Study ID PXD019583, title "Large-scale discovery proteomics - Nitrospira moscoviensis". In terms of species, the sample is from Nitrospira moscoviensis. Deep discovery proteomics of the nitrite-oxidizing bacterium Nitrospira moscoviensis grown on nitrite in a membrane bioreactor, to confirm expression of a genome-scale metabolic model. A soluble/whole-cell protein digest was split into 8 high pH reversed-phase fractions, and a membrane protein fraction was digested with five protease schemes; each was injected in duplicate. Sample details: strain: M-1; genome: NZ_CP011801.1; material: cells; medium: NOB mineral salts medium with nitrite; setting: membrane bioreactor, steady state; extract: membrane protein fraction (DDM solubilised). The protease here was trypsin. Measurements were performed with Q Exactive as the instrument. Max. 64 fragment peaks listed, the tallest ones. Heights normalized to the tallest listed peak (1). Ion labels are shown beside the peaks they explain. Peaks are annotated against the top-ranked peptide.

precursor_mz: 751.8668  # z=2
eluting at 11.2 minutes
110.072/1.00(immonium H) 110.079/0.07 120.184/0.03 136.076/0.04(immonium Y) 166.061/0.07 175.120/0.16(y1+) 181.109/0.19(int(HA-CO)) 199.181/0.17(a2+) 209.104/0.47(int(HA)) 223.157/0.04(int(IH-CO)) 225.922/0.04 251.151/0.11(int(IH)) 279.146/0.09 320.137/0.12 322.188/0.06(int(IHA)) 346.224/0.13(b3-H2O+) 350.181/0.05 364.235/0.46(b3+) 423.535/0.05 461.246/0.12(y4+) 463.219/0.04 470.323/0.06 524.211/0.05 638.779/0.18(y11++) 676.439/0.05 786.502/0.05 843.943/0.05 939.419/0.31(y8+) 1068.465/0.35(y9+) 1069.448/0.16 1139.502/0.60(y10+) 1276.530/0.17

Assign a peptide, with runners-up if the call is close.
IIHAEGEYEASQR
Assignment confidence: 99%
Next best: none

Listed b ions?
b3.